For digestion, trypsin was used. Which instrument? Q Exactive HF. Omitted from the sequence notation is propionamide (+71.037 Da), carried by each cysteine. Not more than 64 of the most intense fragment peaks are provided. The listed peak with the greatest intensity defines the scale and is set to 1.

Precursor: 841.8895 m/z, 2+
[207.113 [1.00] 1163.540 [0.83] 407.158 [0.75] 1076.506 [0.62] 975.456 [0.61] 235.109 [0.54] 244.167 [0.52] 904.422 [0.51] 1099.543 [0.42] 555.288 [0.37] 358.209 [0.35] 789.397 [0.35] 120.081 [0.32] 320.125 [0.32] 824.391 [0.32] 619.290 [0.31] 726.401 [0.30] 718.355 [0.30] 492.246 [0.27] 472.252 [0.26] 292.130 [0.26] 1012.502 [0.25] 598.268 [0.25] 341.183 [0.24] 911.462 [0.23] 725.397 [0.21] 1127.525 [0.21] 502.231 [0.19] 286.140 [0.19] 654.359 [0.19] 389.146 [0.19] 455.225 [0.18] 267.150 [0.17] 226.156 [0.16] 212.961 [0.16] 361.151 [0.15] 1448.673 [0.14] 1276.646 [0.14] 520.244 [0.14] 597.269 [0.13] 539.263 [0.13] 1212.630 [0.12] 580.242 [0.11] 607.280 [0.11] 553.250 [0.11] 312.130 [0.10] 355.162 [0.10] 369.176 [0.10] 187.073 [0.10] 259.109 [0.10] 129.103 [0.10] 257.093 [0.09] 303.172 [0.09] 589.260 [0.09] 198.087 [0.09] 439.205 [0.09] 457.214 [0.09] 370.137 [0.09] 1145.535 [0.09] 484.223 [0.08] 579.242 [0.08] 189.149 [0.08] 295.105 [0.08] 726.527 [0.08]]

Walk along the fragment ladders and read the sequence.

Taking the precursor at m/z 841.8895 with its charge of 2+, we get a neutral mass of 1681.764 Da.

y ladder from the C-terminus, baseline water + proton = 19.018:
y2 244.167: +225.149 = maybe K + P; order not shown
y3 358.209: +114.042 = N
y4 472.252: +114.043 = N
y5 619.290: +147.038 = M(+15.99)
y6 718.355: +99.065 = V
y7 789.397: +71.042 = A
y8 904.422: +115.025 = D
y9 975.456: +71.034 = A
y10 1076.506: +101.050 = T
y11 1163.540: +87.034 = S
y? 1448.673: +285.133 = maybe E + R, or V + W; order not shown
From the last y ion to the intact peptide (MH+): 234.10 = maybe A + Y, or F + S, or H + P; order not shown

b ions, from the N-terminus, starting at a proton (1.007):
b2 235.109: +234.102 = maybe A + Y, or F + S, or H + P; order not shown
b3 292.130: +57.021 = G
b4 407.158: +115.028 = D
b5 520.244: +113.086 = L/I
b6 607.280: +87.036 = S

These singly charged ions give only part of the sequence: [234.102 Da]GDLSTADAVM(+15.99)NN[225.149 Da]. Each L may be isoleucine.

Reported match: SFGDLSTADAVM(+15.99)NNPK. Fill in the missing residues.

234.102 = SF (calculated 234.100)
225.149 = PK (calculated 225.148)
The whole peptide comes to 1681.762 Da, against 1681.764 measured.

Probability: 0.99
Assignments: 244.17 is y(2) | 358.21 is y(3) | 472.25 is y(4) | 619.29 is y(5) | 718.36 is y(6) | 789.40 is y(7) | 904.42 is y(8) | 975.46 is y(9) | 1076.51 is y(10) | 1163.54 is y(11) | 1448.67 is y(14) | 235.11 is b(2) | 292.13 is b(3) | 407.16 is b(4) | 520.24 is b(5) | 607.28 is b(6) | 129.10 is y(1)-H2O | 226.16 is y(2)-H2O | 341.18 is y(3)-NH3 | 455.23 is y(4)-NH3 | 555.29 is y(5)-CH4SO | 654.36 is y(6)-CH4SO | 725.40 is y(7)-CH4SO | 911.46 is y(9)-CH4SO | 1012.50 is y(10)-CH4SO | 1099.54 is y(11)-CH4SO | 1145.54 is y(11)-H2O | 1212.63 is y(12)-CH4SO | 389.15 is b(4)-H2O | 502.23 is b(5)-H2O | 589.26 is b(6)-H2O | 207.11 is a(2) | 492.25 is a(5) | 187.07 is int. AD | 286.14 is int. GDL | 320.13 is int. FGD | 120.08 is F immonium